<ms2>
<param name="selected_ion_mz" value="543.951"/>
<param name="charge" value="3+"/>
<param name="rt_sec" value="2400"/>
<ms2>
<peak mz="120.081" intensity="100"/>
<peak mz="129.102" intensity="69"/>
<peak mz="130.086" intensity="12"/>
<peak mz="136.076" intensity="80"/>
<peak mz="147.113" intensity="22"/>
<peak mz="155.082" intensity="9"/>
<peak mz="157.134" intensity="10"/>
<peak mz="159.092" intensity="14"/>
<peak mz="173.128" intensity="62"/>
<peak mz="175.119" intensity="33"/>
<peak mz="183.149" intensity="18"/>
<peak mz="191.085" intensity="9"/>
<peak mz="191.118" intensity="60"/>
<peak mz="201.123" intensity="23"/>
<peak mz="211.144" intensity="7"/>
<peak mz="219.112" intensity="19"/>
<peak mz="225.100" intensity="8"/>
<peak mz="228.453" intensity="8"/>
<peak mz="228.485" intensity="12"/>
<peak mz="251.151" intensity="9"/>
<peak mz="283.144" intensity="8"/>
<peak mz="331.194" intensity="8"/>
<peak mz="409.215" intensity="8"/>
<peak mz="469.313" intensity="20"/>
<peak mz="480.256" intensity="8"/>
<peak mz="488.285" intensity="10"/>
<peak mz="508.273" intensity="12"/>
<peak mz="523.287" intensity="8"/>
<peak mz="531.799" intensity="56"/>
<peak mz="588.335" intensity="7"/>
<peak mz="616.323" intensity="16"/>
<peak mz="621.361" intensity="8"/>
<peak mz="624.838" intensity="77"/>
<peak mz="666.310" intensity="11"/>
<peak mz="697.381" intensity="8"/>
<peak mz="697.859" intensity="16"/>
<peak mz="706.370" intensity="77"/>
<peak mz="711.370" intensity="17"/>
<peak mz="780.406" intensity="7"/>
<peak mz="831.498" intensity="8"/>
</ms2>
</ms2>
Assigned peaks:
ion	m/z
immonium F	120.081
immonium Y	136.076
immonium W	159.092
y1	175.119
a2	191.118
b2	219.112
internal SH	225.100
internal HL	251.151
y8²⁺	488.285
y4-NH3	508.273
y9-NH3²⁺	523.287
y9²⁺	531.799
y10-NH3²⁺	616.323
y5-NH3	621.361
y10²⁺	624.838
y11-NH3²⁺	697.859
y11²⁺	706.370
Peptide matches: {"AFYWSSHLIGHRR": "90%"}
Mods: none
Elemental formula: C76H108N24O17
Monoisotopic mass: 1628.8324 Da
Share of listed intensity explained: 62%
Backbone bonds with an ion: 5 of 12
Protein: Zinc finger protein 852 (ZNF852, Q6ZMS4)
Location: 167-179
Neutral mass: 1628.831 Da
Residues the ladder does not order: A1-F2, S6-R12

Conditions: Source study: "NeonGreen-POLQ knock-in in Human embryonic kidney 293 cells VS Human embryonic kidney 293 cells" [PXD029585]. organism=Homo sapiens. Pull-down of endogenously NeonGreen-tagged DNA polymerase theta (Polθ) from nuclear extracts of HEK-293T knock-in cells to identify its binding partners, compared with the same beads incubated in extracts of untagged parental HEK cells. The study addresses how Polθ repairs DNA double-strand breaks in mitosis and interacts with homologous recombination proteins; three independent experiments were analysed. Experimental condition: strain: HEK-293T; material: nuclear extract; extract: mNeonGreen-Trap immunoprecipitation. Cleavage enzyme: trypsin. Recorded with HCD fragmentation (instrument: Orbitrap Exploris 480).